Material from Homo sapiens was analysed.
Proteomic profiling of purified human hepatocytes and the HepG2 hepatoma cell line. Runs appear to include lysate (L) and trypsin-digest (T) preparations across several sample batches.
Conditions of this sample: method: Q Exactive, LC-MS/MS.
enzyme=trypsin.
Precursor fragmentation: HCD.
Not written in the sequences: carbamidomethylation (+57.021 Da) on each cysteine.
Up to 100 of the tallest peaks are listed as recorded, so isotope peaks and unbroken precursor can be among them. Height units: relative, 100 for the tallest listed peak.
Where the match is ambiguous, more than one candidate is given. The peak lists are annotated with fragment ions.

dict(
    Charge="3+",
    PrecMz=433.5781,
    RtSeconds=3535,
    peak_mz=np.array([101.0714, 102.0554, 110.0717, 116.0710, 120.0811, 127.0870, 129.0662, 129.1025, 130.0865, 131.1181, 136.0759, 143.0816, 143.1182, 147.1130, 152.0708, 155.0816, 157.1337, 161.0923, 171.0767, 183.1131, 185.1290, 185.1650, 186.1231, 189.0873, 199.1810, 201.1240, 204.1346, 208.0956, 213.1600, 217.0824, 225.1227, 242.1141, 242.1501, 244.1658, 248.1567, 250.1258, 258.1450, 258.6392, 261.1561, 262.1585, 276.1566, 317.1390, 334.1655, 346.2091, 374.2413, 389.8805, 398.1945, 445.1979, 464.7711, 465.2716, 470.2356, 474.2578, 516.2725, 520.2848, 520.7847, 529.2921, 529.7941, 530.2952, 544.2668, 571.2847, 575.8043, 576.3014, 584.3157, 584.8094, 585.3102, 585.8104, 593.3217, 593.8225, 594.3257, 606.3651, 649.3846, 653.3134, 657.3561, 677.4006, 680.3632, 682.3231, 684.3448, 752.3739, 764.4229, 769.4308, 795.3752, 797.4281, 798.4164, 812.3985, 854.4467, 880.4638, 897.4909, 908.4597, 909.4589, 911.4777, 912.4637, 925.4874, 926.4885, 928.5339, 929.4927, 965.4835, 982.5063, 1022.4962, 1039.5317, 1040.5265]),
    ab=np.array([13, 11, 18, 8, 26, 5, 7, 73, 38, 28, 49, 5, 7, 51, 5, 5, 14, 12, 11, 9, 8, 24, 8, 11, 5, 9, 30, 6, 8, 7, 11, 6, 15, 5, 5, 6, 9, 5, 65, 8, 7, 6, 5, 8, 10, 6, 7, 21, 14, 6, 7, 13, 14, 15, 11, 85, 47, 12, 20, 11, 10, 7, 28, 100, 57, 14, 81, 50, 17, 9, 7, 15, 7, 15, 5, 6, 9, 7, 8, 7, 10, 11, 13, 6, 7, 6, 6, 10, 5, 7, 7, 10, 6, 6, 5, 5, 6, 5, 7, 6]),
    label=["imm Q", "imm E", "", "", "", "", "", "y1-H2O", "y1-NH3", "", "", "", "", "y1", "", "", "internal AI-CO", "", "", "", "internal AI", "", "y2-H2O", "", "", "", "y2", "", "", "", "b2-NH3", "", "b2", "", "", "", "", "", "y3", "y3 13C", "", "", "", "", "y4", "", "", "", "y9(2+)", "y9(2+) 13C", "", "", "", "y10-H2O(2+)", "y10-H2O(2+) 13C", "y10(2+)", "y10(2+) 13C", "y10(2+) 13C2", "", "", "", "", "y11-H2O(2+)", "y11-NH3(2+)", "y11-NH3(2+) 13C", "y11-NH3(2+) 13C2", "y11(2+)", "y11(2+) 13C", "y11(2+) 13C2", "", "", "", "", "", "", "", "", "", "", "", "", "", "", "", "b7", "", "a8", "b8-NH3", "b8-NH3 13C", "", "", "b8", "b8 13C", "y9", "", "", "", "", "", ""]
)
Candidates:
- IQENVRNAIGGK, probability 0.99
Modified residues: none | Theoretical neutral mass: 1297.7102 Da | Matched intensity: 60% | Cleavages seen: 8 of 11 | Protein match: Inter-alpha-trypsin inhibitor heavy chain H3 (ITIH3, Q06033) | Species: Homo sapiens | Order not fixed by the main ion series: N4-N7